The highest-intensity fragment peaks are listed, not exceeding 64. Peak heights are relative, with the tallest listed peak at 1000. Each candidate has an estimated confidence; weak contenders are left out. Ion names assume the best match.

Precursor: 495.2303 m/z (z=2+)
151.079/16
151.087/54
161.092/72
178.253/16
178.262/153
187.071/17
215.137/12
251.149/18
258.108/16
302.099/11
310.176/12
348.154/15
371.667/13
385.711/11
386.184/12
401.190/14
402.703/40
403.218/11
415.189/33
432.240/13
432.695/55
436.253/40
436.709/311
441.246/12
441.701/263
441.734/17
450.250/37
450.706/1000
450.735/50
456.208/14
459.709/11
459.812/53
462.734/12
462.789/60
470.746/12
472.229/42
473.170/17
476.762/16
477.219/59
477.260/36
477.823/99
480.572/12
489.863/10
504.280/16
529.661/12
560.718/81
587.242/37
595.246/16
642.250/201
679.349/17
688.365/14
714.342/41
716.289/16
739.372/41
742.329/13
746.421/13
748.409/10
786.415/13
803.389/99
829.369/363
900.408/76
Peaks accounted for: 161.09: y2+ | 187.07: b2+ | 302.10: b3+ | 403.22: y4+ | 415.19: b7++ | 441.70: b8-H2O++ | 450.71: b8++ | 587.24: b5+ | 688.37: y6+ | 716.29: b6+ | 803.39: y7+ | 829.37: b7+ | 900.41: b8+
Best hit: GEDERELAA (confidence 99%)
Modified residues: none | Error: -0.1 ppm | Backbone bonds with an ion: 6 of 8 | Organism: Homo sapiens | Measured neutral mass: 988.446 Da | Order not shown by the fragments: G1-E2, E4-R5

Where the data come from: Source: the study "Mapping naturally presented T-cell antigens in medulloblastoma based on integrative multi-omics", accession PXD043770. Species of origin: Homo sapiens. The sample: material: brain tumor tissue; clinical group: medulloblastoma; extract: HLA class I immunoprecipitation (W6/32). The peptides under study were measured in the absence of a protease digestion step. Setup: Orbitrap Fusion Lumos, CID.